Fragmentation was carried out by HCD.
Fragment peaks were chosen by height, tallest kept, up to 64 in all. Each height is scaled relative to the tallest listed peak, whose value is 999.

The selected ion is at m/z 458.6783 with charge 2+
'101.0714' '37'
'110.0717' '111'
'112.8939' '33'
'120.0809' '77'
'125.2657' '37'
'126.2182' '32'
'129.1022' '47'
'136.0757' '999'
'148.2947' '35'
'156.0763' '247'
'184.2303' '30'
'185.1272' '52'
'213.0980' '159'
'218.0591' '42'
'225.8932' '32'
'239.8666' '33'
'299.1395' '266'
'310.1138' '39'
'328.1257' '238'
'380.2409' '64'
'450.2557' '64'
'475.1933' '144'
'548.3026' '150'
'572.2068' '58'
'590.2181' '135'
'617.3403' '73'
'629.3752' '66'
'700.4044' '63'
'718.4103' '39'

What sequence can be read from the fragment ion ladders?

The neutral mass calculated from the precursor m/z 458.6783 and charge 2+ is 915.342 Da.

The y-ion series, read from the C-terminus, with a start of 19.018 (water plus a proton):
y1 156.0763: +137.0585 = H
y2 213.0980: +57.0217 = G
y3 328.1257: +115.0277 = D
y4 475.1933: +147.0676 = F
y5 590.2181: +115.0248 = D
Step from the last y ion to MH+: 326.13 = maybe Y + Y

From these steps alone: [326.13]DFDGH.

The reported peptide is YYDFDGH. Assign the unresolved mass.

The gap of 326.13 is YY, calculated 326.127.
The peptide's calculated mass is 915.340 Da.

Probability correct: 99%
Fragment assignments: 110.0717 [imm(H)] | 120.0809 [imm(F)] | 136.0757 [imm(Y)] | 156.0763 [y1] | 213.0980 [y2] | 299.1395 [a2] | 310.1138 [y3-H2O] | 328.1257 [y3] | 475.1933 [y4] | 572.2068 [y5-H2O] | 590.2181 [y5]